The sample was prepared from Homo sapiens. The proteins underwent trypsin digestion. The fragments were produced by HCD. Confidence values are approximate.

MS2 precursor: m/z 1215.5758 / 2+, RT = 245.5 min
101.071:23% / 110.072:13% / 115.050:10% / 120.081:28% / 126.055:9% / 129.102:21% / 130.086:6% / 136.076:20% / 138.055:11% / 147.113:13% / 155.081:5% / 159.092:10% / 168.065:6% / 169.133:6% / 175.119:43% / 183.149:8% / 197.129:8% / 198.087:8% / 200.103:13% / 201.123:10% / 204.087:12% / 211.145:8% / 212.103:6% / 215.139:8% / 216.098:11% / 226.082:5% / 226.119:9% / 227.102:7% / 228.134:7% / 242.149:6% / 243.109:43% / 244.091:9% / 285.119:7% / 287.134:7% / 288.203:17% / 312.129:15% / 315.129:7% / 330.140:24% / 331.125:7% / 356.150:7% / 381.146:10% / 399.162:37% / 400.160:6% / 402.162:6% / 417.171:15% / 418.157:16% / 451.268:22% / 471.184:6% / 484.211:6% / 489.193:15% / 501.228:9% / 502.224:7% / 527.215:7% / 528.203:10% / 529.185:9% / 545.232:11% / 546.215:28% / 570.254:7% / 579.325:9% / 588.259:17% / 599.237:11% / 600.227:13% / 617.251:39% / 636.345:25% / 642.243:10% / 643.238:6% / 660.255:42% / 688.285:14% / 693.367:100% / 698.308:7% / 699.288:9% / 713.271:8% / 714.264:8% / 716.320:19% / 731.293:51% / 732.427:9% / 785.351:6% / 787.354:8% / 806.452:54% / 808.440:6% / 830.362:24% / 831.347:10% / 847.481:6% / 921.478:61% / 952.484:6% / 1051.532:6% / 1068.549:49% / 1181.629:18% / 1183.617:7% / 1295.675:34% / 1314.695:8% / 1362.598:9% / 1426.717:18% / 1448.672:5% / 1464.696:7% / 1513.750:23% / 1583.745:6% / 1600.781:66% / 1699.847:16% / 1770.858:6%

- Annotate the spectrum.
  175.119 y1 | 288.203 y2 | 451.268 y3 | 579.325 y4 | 636.345 y5 | 693.367 y6 | 806.452 y7 | 921.478 y8 | 1068.549 y9 | 1181.629 y10 | 1295.675 y11 | 1426.717 y12 | 1513.750 y13 | 1600.781 y14 | 1699.847 y15 | 115.050 b1 | 243.109 b2 | 330.140 b3 | 417.171 b4 | 545.232 b5 | 660.255 b6 | 731.293 b7 | 830.362 b8 | 1362.598 b13 | 1583.745 y14-17 | 226.082 b2-17 | 312.129 b3-18 | 399.162 b4-18 | 527.215 b5-18 | 528.203 b5-17 | 642.243 b6-18 | 643.238 b6-17 | 714.264 b7-17 | 198.087 internal QS-18 | 216.098 internal QS | 228.134 internal NL | 244.091 internal QD | 315.129 internal QDA | 331.125 internal SQD | 402.162 internal SQDA | 418.157 internal SSQD | 101.071 imm Q | 120.081 imm F | 136.076 imm Y

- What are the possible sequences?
  (+43.01)-AQSSQDAVSSMNLFDLGGQYLR - 99%